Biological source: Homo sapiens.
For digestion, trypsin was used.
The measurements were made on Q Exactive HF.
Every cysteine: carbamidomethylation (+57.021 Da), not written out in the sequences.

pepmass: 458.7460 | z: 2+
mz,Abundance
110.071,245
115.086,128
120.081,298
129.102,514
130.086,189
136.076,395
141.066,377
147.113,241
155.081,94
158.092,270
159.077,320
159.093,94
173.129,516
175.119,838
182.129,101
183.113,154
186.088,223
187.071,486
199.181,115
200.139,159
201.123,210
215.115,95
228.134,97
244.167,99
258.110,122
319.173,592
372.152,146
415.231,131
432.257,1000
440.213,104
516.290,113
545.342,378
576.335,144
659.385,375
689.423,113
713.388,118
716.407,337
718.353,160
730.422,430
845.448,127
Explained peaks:
mz,ion
129.102,y1-H2O
130.086,y1-NH3
147.113,y1
258.110,b2
372.152,b3
415.231,y3-NH3
432.257,y3
545.342,y4
659.385,y5
Peptide: EQNLREK
Match confidence: weak, 40%
Lower-ranked matches: EAGNIKER (very weak, 20%)
Measured neutral mass: 915.477 Da